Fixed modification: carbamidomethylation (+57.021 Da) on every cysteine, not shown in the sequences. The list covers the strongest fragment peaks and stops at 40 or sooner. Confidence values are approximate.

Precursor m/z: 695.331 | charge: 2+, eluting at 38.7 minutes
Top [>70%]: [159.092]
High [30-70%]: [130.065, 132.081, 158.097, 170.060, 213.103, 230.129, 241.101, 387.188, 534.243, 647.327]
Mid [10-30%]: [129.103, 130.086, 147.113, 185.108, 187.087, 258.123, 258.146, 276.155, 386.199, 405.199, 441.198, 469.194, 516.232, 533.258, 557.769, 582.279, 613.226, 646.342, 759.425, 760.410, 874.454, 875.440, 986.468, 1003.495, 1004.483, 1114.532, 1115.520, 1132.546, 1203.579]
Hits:
1. WAQEDLLEEQ(deam)K	very high, 99%
Elemental formula: C61H92N14O23
Calculated monoisotopic mass: 1388.6460 Da
Cleavages seen: 10 of 10
Source protein: Transcriptional adapter 3 (TADA3, O75528)
What each peak is:
ion	m/z
y1	147.113
y2	276.155
y3	405.199
y4	534.243
y5	647.327
y6	760.410
y7	875.440
y8	1004.483
y9	1132.546
y10	1203.579
b2	258.123
y1-H2O	129.103
y1-NH3	130.086
y2-H2O	258.146
y3-H2O	387.188
y4-H2O	516.232
y8-H2O	986.468
y9-H2O	1114.532
y9-NH3	1115.520
y9-H2O(2+)	557.769
b5-NH3	613.226
a2	230.129
imm(W)	159.092

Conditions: The analysed material came from Homo sapiens. The digest was prepared with trypsin. Fragmentation mode: HCD.